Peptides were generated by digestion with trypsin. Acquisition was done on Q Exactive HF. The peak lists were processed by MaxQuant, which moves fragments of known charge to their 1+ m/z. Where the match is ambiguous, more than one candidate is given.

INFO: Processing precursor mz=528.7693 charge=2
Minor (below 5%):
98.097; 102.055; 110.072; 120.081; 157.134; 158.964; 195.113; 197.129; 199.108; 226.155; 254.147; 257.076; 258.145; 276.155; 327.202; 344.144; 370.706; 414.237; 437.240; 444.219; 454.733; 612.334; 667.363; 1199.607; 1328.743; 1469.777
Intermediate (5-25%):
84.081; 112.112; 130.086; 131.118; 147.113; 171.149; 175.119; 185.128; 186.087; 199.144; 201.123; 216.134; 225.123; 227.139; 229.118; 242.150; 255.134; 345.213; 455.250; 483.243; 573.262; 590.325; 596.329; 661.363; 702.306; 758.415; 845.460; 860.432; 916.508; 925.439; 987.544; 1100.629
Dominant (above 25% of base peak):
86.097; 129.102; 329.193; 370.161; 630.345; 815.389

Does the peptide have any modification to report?
Nope.

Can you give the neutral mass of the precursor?
Multiplying (m/z − 1.00728) by 2 gives a neutral mass of 1055.524 Da.

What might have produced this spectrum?
IQLEEDPGR
Posterior probability: 0.99

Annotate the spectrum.
175.119 y1; 329.193 y3; 444.219 y4; 573.262 y5; 702.306 y6; 815.389 y7; 242.150 b2; 925.439 y8-H2O; 225.123 b2-NH3; 86.097 immonium L/I; 102.055 immonium E

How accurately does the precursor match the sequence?
From the calculated m/z, 528.7696, an error of -0.7 ppm follows.

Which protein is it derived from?
Aspartyl/glutamyl-tRNA(Asn/Gln) amidotransferase subunit B (gatB, A0A2K5AQK2), residues 134 to 142.

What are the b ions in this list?
b2.